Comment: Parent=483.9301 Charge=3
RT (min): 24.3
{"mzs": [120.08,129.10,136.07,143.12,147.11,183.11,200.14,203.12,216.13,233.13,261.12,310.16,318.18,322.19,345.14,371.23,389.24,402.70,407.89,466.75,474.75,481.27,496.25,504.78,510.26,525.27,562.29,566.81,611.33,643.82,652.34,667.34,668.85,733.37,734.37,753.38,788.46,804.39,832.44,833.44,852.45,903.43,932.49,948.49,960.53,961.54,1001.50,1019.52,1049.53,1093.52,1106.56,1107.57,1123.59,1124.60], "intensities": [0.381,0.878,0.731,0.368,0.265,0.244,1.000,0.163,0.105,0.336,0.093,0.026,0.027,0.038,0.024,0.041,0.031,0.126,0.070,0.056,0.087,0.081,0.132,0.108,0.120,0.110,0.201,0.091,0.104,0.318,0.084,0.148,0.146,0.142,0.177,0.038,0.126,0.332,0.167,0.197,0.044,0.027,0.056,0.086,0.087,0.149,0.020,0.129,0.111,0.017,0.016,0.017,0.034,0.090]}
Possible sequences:
1. LGFISKHELYSR (0.99)
Modified residues: none
Molecular formula: C67H104N18O18
Share of listed intensity explained: 32%
Bonds covered: 6 of 11
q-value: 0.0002
Protein match: General vesicular transport factor p115 (USO1, O60763)
Taxon: Homo sapiens
Measured neutral mass: 1448.768 Da
Stretches of unproven order: G2-F3, E8-R12
Ion assignments: 136.07 = imm(Y), 120.08 = imm(F), 143.12 = a2, 804.39 = y6, 667.34 = y5, 668.85 = y11++, 1019.52 = y8, 402.70 = y6++, 510.26 = y8++, 504.78 = b9-NH3++, 566.81 = y9++, 466.75 = y7++, 932.49 = y7, 318.18 = b3, 1001.50 = y8-H2O

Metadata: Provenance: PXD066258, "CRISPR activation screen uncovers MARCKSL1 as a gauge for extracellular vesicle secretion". Organism of origin: Homo sapiens. Protein cleavage by trypsin. The data were collected using HCD fragmentation.